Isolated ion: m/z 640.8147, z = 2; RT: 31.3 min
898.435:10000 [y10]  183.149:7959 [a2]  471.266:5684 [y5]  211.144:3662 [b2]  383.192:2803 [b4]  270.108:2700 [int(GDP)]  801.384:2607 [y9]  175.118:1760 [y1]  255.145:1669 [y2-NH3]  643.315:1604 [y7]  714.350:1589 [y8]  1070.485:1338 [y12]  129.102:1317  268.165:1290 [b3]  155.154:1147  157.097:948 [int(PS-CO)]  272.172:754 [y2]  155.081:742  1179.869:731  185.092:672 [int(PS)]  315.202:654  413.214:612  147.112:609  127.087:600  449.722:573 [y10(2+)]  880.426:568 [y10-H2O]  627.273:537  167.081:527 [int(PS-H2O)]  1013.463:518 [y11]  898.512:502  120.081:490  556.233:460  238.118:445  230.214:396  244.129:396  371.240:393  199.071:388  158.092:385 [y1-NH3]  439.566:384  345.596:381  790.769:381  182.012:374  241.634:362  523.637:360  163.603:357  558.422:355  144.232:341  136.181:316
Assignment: (+26)-LAGDPSAGDGAAPR - 85%
Mods: an acetaldehyde adduct on the N-terminus; Precursor mass error: -0.6 ppm; Matched intensity: 78%; Stretches of unproven order: L1-A2, G8-D9, G10-A12

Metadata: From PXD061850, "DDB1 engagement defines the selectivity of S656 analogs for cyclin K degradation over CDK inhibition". Organism(s): Homo sapiens. The sample: strain: OCI-AML5; material: cells. The enzyme used for digestion was trypsin. Instrument used: Q Exactive HF. Fragmentation used: HCD.